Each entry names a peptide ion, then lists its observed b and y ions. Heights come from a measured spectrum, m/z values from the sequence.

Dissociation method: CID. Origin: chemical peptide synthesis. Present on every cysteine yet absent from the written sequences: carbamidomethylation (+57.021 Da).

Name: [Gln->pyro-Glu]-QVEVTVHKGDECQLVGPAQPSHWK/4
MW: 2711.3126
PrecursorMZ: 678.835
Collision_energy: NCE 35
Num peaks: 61
211.108 10 b2
327.672 130 y5++
333.192 50 y2
340.150 60 b3
388.701 10 b7++
391.701 10 y6++
402.531 20 b11+++
427.219 10 y7++
439.219 70 b4
452.748 20 b8++
470.251 40 y3
475.746 170 y8++
481.259 10 b9++
498.561 30 b13+++
503.254 30 y13+++
504.257 240 y9++
536.256 50 b14+++
538.772 80 b10++
540.266 90 b5
546.268 20 y14+++
553.791 40 y10++
557.283 50 y4
569.279 50 b15+++
584.611 40 y15+++
588.286 110 b16+++
603.293 30 b11++
610.333 30 y11++
620.637 40 b17+++
639.335 30 b6
644.316 70 b18+++
646.316 110 y17+++
654.336 999 y5
692.002 150 y18+++
719.353 30 b20+++
725.025 120 y19+++
747.338 250 b13++
748.364 80 b21+++
754.377 30 y13++
758.708 230 y20+++
776.394 50 b7
782.394 80 y6
791.730 40 y21+++
794.050 110 b22+++
803.880 330 b14++
818.899 50 y14++
834.745 40 y22+++
853.432 589 y7
856.076 80 b23+++
867.767 40 y23+++
876.412 10 y15++
881.925 799 b16++
904.489 40 b8
930.451 30 b17++
950.484 90 y8
961.510 20 b9
965.970 230 b18++
968.970 50 y17++
1007.506 160 y9
1029.999 190 b19++
1076.537 10 b10
1106.574 20 y10

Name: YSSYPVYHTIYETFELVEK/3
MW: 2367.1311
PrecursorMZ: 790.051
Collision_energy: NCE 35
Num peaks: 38
251.103 40 b2
276.155 20 y2
338.135 10 b3
375.224 20 y3
488.308 40 y4
497.758 10 y8++
499.224 10 b8++
501.198 40 b4
549.748 20 b9++
579.290 40 y9++
598.251 20 b5
606.290 60 b10++
617.350 90 y5
686.356 20 y11++
687.822 40 b11++
697.319 30 b6
752.343 90 b12++
754.885 120 y12++
764.419 120 y6
802.867 10 b13++
836.417 30 y13++
860.383 20 b7
865.467 110 y7
876.401 40 b14++
885.951 40 y14++
934.477 999 y15++
940.923 20 b15++
994.509 90 y8
997.441 50 b8
1016.009 190 y16++
1046.999 20 b17++
1059.525 779 y17++
1098.489 20 b9
1103.041 160 y18++
1111.520 40 b18++
1157.573 150 y9
1211.573 40 b10
1270.656 10 y10

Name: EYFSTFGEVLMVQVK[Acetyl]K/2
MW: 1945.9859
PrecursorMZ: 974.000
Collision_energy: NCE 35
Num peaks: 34
293.113 10 b2
317.218 140 y2
416.287 240 y3
440.182 50 b3
527.214 330 b4
544.345 719 y4
558.328 10 y9++
586.839 40 y10++
628.261 50 b5
643.414 569 y5
710.897 30 y12++
754.413 20 y13++
774.454 999 y6
775.330 480 b6
827.947 250 y14++
832.351 70 b7
887.538 819 y7
900.948 30 b15++
909.479 30 y15++
961.394 130 b8
986.607 410 y8
1060.462 230 b9
1115.649 200 y9
1172.671 729 y10
1173.546 869 b10
1304.587 260 b11
1319.739 330 y11
1403.655 500 b12
1420.787 80 y12
1507.819 140 y13
1531.714 120 b13
1630.782 90 b14
1654.887 10 y14
1800.888 150 b15

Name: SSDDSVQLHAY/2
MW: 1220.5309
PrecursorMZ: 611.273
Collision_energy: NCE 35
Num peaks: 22
175.071 30 b2
182.081 50 y1
253.118 80 y2
290.098 70 b3
390.177 609 y3
405.125 230 b4
485.217 50 b9++
492.157 170 b5
503.261 609 y4
520.736 320 b10++
524.241 110 y9++
567.757 90 y10++
591.226 270 b6
631.320 999 y5
719.284 200 b7
730.388 410 y6
817.420 410 y7
832.368 280 b8
932.447 260 y8
969.427 150 b9
1040.464 190 b10
1047.474 380 y9

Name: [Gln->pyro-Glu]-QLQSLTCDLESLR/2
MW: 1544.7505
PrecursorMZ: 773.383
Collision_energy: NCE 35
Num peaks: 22
288.203 50 y2
353.182 130 b3
375.235 350 y3
440.214 80 b4
504.278 300 y4
553.298 180 b5
597.295 20 y10++
617.362 70 y5
654.346 280 b6
661.324 60 y11++
717.867 20 y12++
732.389 150 y6
814.376 30 b7
892.419 420 y7
929.403 70 b8
993.467 999 y8
1042.487 220 b9
1106.551 60 y9
1171.530 300 b10
1193.583 120 y10
1258.562 60 b11
1371.646 140 b12

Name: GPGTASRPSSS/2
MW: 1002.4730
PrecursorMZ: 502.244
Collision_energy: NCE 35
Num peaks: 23
155.081 50 b2
193.082 30 y2
212.103 70 b3
267.138 30 y5++
313.151 220 b4
314.164 50 b7++
377.167 589 y4
384.188 250 b5
396.696 60 y8++
406.206 50 b9++
425.207 180 y9++
449.723 310 b10++
471.220 110 b6
473.733 220 y10++
533.268 210 y5
620.300 999 y6
627.321 769 b7
691.337 939 y7
724.374 50 b8
792.385 130 y8
811.406 50 b9
849.406 300 y9
898.438 40 b10

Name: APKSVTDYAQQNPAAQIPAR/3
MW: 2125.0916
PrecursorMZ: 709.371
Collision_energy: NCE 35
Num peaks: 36
297.192 20 b3
328.198 10 y6++
343.209 519 y3
412.243 440 y8++
456.293 220 y4
467.237 20 b9++
469.264 90 y9++
483.293 40 b5
531.267 80 b10++
533.294 50 y10++
584.352 280 y5
595.296 210 b11++
597.323 60 y11++
632.841 70 y12++
652.318 659 b12++
655.389 310 y6
699.367 80 b7
700.844 80 b13++
726.426 130 y7
736.362 100 b14++
771.881 140 b15++
822.410 40 y15++
823.478 999 y8
835.910 190 b16++
862.430 120 b8
892.452 579 b17++
915.461 20 y17++
933.468 110 b9
937.521 260 y9
940.979 10 b18++
976.497 50 b19++
979.508 20 y18++
1061.526 90 b10
1065.580 70 y10
1189.585 50 b11
1303.628 110 b12

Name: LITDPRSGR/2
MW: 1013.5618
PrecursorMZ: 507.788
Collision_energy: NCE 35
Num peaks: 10
175.119 10 y1
227.175 30 b2
286.667 999 y5++
319.172 30 y3
394.704 30 y7++
443.250 60 b4
451.246 20 y8++
475.274 40 y4
572.326 130 y5
788.401 20 y7

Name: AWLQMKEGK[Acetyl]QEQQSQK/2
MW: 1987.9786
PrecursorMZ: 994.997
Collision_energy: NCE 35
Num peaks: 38
362.203 160 y3
371.208 100 b3
472.737 100 b8++
490.262 120 y4
499.266 110 b4
557.789 20 b9++
616.299 40 y10++
618.321 180 y5
621.819 20 b10++
630.307 240 b5
680.347 70 y11++
686.340 20 b11++
745.867 180 y12++
747.363 340 y6
750.369 40 b12++
758.402 80 b6
809.896 160 y13++
814.398 60 b13++
857.914 410 b14++
866.438 999 y14++
875.422 360 y7
887.444 490 b7
921.944 120 b15++
944.466 140 b8
959.478 180 y15++
1045.527 170 y8
1102.549 999 y9
1114.571 370 b9
1231.591 879 y10
1242.630 240 b10
1359.686 549 y11
1371.673 310 b11
1490.727 330 y12
1499.731 160 b12
1618.785 60 y13
1627.790 160 b13
1714.822 50 b14
1731.869 30 y14

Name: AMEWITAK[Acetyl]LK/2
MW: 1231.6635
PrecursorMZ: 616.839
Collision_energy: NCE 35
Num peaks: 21
203.085 90 b2
260.197 110 y2
332.127 180 b3
358.239 30 y6++
430.302 350 y3
451.279 50 y7++
487.244 40 b8++
501.340 440 y4
515.800 310 y8++
518.207 330 b4
543.786 50 b9++
581.320 130 y9++
602.387 999 y5
631.291 330 b5
715.471 669 y6
732.339 210 b6
803.376 270 b7
901.551 529 y7
973.481 150 b8
1030.593 340 y8
1086.565 330 b9

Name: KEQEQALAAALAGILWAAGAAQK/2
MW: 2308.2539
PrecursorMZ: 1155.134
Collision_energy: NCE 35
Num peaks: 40
474.267 118 y5
545.304 118 y6
616.341 294 y7
641.344 118 b13++
643.305 118 b5
670.888 59 y14++
714.342 118 b6
798.467 118 y17++
802.421 411 y8
827.426 294 b7
833.986 59 y18++
847.467 118 b16++
882.986 176 b17++
898.463 353 b8
915.505 529 y9
918.504 59 b18++
947.015 118 b19++
969.500 411 b9
982.534 411 b20++
1018.052 59 b21++
1028.589 176 y10
1040.537 529 b10
1082.081 176 b22++
1085.610 999 y11
1224.658 588 b12
1269.731 411 y13
1281.680 59 b13
1340.769 588 y14
1394.764 353 b14
1411.806 529 y15
1482.843 588 y16
1507.848 235 b15
1595.927 294 y17
1666.964 176 y18
1693.927 235 b16
1764.964 176 b17
1795.022 118 y19
1836.001 118 b18
1893.023 59 b19
1964.060 59 b20